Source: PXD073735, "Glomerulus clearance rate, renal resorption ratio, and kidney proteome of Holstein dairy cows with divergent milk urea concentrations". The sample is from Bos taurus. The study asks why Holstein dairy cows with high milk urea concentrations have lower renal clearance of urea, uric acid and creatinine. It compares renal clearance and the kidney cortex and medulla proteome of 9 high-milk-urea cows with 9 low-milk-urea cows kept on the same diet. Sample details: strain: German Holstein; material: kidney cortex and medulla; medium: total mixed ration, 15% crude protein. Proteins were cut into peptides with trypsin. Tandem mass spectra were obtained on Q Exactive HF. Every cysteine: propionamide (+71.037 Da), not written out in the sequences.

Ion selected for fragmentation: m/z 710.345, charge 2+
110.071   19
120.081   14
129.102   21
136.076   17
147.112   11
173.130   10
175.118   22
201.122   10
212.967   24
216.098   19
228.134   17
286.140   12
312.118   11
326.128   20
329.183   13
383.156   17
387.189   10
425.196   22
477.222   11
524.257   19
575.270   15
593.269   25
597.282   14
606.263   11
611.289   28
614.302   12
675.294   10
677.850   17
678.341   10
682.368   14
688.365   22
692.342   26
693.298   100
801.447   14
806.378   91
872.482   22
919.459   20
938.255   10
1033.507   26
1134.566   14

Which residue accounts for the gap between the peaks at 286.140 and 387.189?
The two peaks differ by 101.049; this matches threonine (T), residue mass 101.048.

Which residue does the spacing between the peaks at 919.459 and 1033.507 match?
The difference is 114.048, which corresponds to asparagine (N), residue mass 114.043.

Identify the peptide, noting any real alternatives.
GDITNLISECQR
Estimated probability: 0.99

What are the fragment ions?
mz,ion
175.12,y1+
477.22,y3+
606.26,y4+
693.30,y5+
806.38,y6+
919.46,y7+
1033.51,y8+
1134.57,y9+
286.14,b3+
387.19,b4+
614.30,b6+
675.29,y5-H2O+
597.28,b6-NH3+
201.12,internal IS
216.10,internal TN
228.13,internal NL
329.18,internal ITN